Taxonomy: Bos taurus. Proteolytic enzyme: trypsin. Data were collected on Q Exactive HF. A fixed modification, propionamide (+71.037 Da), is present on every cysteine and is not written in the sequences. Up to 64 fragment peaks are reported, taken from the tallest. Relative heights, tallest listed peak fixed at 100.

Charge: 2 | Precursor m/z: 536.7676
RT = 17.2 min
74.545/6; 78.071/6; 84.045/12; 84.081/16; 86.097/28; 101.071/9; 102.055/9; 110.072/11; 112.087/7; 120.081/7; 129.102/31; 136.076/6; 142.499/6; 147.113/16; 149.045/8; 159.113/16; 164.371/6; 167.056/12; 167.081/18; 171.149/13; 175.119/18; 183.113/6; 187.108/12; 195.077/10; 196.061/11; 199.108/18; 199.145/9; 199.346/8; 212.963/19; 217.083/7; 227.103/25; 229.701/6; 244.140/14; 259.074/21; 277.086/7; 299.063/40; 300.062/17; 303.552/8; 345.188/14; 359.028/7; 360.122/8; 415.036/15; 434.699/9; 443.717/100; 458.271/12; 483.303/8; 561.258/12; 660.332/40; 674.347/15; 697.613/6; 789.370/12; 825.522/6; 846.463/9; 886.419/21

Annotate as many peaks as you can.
{"443.717": "y7++", "660.332": "y5+", "886.419": "y7+", "175.119": "y1+", "159.113": "a2+", "84.045": "immonium E-H2O", "187.108": "b2+", "561.258": "y4+", "789.370": "y6+", "102.055": "immonium E", "101.071": "immonium Q", "112.087": "immonium R-NH3"}

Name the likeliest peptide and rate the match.
VSPEVEQER
Match confidence: 0.99

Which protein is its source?
TRIM (TRIM5, Q27U16), residues 86 to 94; number of other genes with the same peptide: 1.

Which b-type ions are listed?
b2.